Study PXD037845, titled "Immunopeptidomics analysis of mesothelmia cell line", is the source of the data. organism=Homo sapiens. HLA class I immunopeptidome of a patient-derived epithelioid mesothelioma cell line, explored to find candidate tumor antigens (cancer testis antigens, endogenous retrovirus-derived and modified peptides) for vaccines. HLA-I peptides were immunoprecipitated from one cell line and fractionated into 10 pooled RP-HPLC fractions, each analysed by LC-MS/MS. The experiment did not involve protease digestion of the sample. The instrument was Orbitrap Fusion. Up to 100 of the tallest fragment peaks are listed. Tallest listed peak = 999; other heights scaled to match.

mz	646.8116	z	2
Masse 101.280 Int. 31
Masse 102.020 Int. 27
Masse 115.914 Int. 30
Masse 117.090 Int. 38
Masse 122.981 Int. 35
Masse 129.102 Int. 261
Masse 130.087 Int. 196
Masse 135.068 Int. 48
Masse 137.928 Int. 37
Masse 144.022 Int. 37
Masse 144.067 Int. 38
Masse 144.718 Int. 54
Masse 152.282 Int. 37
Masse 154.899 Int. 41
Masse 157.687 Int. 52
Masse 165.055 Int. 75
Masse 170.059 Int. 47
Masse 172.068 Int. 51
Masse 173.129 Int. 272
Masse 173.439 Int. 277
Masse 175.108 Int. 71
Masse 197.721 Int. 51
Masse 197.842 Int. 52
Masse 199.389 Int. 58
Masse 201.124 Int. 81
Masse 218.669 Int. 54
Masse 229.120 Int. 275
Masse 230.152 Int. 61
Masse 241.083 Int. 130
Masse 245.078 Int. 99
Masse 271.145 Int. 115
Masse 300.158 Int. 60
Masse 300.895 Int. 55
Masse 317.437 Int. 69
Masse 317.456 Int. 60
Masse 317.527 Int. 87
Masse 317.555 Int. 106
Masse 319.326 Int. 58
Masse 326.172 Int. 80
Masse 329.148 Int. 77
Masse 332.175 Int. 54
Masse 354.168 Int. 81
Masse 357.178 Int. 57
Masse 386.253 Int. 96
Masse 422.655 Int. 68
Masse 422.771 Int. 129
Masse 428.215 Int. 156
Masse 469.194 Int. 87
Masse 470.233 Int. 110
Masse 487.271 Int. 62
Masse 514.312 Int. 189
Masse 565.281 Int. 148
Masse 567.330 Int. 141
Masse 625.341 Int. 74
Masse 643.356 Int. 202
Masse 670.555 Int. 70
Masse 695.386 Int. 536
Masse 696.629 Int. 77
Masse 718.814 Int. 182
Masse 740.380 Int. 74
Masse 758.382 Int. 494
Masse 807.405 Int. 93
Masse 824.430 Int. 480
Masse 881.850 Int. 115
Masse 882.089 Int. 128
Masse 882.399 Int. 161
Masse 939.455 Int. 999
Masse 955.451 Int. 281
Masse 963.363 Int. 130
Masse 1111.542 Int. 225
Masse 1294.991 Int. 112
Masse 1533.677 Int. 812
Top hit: [Gln->pyro-Glu]-QEIDEQRTKY
Confidence: very strong, 99%
Modified residues: cyclisation to pyroglutamate on the N-terminus | Calculated monoisotopic mass: 1291.6044 Da | Mass error: +3.2 ppm | Explained intensity: 34% | Bond coverage: 7 of 9 | Neutral mass: 1291.609 Da
Peak annotations: 241.08: b2 | 326.17: a3 | 354.17: b3 | 386.25: int(RTK) | 469.19: b4 | 470.23: y7²⁺ | 514.31: int(QRTK) | 567.33: y4 | 695.39: y5 | 807.41: y6-NH3 | 824.43: y6 | 882.40: b7 | 939.46: y7 | 1111.54: b9